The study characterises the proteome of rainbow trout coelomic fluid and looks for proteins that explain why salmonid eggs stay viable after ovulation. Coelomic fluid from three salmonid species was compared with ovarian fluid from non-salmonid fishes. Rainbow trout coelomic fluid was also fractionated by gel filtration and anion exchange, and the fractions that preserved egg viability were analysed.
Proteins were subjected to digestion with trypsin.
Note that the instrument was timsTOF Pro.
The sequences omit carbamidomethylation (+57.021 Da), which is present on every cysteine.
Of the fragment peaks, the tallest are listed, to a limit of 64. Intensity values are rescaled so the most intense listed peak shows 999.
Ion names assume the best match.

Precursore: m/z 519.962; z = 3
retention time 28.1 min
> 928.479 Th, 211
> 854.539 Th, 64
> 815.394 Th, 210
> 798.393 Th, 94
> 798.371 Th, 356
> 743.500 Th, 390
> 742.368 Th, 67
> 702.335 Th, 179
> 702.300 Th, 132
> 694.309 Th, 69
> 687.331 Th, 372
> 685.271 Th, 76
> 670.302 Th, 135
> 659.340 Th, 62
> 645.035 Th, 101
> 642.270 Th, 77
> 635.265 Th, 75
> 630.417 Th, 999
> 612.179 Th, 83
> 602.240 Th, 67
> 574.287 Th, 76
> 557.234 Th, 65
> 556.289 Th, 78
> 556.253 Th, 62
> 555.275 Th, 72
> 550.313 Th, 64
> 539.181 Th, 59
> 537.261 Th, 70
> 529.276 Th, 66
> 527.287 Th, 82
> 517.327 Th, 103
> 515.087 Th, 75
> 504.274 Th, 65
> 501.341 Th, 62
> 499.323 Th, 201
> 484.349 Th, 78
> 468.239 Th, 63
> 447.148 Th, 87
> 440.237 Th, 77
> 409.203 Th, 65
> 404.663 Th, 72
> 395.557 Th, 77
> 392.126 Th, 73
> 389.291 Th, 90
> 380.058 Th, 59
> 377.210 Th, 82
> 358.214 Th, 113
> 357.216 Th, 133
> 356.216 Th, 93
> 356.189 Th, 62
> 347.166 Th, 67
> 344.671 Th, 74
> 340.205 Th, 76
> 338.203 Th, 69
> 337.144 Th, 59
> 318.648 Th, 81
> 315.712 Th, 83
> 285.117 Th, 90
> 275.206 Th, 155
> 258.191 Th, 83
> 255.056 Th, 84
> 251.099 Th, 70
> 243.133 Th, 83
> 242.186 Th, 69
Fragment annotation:
ion	m/z
y2+ +KK	275.206
y4+ +EL	517.327
y5+ +L	630.417
y5++	315.712
y6+ +I	743.500
b2+ +LK	242.186
b3+ +D	357.216
b6+ +SEN	687.331
b7+ +Q	815.394
b8+ +I	928.479
y4-H2O+	499.323
y7-NH3+	854.539
b5-H2O+	555.275
b5-NH3+	556.253
b6-NH3+	670.302
b7-NH3+	798.371
int LE	243.133
int ILE	356.216
Leading candidate: LKDSENQILELKK
Match confidence: 99%
Runners-up: none in contention
Theoretical neutral mass: 1556.8774 Da
Explained intensity: 51%
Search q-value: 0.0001
Neutral mass: 1556.864 Da